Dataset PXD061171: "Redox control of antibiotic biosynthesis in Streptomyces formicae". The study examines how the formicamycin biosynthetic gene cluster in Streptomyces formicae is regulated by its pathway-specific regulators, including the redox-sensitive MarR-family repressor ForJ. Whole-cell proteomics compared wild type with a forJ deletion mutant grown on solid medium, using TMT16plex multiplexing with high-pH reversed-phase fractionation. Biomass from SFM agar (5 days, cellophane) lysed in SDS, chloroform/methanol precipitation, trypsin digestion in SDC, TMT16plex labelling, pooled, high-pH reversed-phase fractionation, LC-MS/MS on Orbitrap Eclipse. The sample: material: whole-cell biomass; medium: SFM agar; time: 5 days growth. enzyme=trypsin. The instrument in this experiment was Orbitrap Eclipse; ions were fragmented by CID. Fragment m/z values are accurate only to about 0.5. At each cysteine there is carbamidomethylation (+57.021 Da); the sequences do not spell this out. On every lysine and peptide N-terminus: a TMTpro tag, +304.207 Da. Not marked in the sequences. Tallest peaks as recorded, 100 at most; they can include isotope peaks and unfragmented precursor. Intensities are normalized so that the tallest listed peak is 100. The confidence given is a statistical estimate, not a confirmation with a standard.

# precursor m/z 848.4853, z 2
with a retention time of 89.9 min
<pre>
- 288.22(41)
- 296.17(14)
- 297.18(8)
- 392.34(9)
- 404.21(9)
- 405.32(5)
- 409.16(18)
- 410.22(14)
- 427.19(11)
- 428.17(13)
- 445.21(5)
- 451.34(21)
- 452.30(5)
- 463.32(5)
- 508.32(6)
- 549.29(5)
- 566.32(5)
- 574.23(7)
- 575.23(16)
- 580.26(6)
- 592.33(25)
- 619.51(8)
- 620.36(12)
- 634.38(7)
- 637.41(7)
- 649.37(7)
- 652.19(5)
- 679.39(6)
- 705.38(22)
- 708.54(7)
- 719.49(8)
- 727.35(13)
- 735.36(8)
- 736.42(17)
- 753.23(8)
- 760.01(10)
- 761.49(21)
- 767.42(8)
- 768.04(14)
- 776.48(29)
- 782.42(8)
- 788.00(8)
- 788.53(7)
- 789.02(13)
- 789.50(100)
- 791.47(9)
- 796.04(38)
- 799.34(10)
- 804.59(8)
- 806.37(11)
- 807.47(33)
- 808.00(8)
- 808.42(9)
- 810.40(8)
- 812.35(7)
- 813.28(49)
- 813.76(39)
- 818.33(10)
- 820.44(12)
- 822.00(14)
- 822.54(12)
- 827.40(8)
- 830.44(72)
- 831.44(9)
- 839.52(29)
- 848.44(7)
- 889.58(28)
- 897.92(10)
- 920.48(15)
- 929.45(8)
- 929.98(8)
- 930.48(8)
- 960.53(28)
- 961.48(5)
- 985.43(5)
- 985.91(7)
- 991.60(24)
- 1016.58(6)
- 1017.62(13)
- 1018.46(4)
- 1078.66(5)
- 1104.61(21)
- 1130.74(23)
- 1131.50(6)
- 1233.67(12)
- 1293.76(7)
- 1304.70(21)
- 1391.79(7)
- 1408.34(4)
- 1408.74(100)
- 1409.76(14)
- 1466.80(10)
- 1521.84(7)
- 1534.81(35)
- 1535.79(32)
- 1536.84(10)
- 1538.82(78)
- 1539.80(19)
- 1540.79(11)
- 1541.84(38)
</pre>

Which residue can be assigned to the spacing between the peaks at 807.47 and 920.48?
Observed difference: 113.01. Matching residue: leucine or isoleucine (L/I). Residue mass: 113.08.

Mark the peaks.
y2 288.22 | b1 392.34 | y7^2 404.21 | b2-18 445.21 | b2 463.32 | y4-17 549.29 | y4 566.32 | b3-18 574.23 | b3 592.33 | y5 679.39 | b4 705.38 | y6 736.42 | b5 776.48 | y7 807.47 | parent-18^2 839.52 | b6 889.58 | y8 920.48 | b7 960.53 | b7 M+1 961.48 | y9 991.60 | b8 1017.62 | b8 M+1 1018.46 | y10 1104.61 | b9 1130.74 | y11 1233.67 | b10 1293.76 | y12 1304.70 | b11-17 1391.79 | b11 1408.74 | b11 M+1 1409.76 | b12 1521.84

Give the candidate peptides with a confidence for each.
  SAEIALAGIYDLR 99%

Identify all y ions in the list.
y2, y4, y5, y6, y7, y8, y9, y10, y11 and y12.

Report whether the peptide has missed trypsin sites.
No missed cleavages.